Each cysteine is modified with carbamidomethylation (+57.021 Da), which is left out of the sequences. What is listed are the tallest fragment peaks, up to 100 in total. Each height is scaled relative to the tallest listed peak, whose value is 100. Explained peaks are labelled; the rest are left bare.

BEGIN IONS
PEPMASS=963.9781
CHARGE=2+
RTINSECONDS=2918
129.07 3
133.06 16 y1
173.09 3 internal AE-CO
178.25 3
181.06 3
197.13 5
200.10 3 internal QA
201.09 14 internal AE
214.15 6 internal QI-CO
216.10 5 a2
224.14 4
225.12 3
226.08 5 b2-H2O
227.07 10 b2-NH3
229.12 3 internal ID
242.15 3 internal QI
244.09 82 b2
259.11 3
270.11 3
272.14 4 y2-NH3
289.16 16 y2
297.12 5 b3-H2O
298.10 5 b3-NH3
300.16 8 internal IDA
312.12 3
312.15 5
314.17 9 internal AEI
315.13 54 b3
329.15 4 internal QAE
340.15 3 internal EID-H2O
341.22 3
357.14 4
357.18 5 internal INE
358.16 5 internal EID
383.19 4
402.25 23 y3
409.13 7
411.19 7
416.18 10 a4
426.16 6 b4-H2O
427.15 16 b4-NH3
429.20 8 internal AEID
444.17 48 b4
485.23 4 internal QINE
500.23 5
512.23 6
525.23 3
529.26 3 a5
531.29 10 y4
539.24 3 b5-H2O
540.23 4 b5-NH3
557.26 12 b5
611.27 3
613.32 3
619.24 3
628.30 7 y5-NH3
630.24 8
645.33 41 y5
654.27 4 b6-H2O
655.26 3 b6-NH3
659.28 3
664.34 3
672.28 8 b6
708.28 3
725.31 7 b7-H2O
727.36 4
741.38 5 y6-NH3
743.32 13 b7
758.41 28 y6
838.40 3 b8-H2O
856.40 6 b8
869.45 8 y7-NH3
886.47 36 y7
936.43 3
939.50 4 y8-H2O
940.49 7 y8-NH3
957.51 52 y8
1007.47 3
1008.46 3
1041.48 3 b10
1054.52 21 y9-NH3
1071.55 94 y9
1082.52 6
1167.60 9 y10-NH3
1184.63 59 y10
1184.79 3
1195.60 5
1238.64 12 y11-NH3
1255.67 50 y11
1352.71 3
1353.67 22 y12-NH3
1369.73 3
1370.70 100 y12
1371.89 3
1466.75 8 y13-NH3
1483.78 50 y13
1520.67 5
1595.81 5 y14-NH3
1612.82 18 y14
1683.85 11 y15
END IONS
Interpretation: DQAEIDALNAQINELRN (0.99)
Mods: none; Formula: C79H131N25O31; Theoretical neutral mass: 1925.9443 Da; Precursor error: -1.4 ppm; Explained intensity: 89%; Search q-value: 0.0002; Observed mass: 1925.942 Da

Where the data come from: Species of origin: Prevotella intermedia ATCC 25611 = DSM 20706. Experimental condition: strain: ATCC 25611. The protease here was trypsin. MS used: Orbitrap Fusion Lumos.